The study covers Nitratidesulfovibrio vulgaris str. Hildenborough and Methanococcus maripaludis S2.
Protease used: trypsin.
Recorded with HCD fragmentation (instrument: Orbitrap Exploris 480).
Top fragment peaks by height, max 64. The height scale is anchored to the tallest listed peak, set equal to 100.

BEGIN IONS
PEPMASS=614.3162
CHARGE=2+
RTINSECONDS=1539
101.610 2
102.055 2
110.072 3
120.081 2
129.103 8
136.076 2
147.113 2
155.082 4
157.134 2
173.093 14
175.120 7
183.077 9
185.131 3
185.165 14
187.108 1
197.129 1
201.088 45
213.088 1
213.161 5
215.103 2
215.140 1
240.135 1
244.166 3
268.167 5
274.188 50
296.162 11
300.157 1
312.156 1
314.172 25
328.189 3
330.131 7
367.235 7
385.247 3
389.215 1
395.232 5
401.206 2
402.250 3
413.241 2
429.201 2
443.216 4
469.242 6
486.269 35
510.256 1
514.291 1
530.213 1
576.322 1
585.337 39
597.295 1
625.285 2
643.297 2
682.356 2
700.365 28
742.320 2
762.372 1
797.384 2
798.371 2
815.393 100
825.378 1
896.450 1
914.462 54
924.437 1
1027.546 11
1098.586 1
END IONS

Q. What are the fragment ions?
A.
102.055	a1
157.134	internal AL-28
173.093	a2
175.120	y1
183.077	b2-18
185.131	internal AL
185.165	internal LV-28
187.108	internal VD-28
197.129	internal VP
201.088	b2
213.088	internal PD
213.161	internal LV
215.103	internal VD
274.188	y2
296.162	b3-18
312.156	internal DVP
314.172	b3
328.189	internal LVD
330.131	internal VDD
385.247	a4
389.215	y3
395.232	b4-18
413.241	b4
429.201	internal VDDV
443.216	internal LVDD
469.242	y4-17
486.269	y4
510.256	b5-18
585.337	y5
625.285	b6-18
643.297	b6
682.356	y6-18
700.365	y6
797.384	y7-18
798.371	y7-17
815.393	y7
896.450	y8-18
914.462	y8
1027.546	y9
1098.586	y10

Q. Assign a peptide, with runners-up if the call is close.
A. EALVDDVPDVR
ID confidence: 0.99

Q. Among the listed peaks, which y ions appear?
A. y1, y2, y3, y4, y5, y6, y7, y8, y9 and y10.

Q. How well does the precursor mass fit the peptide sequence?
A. The theoretical value, m/z 614.3144, yields a relative error of +2.9 ppm.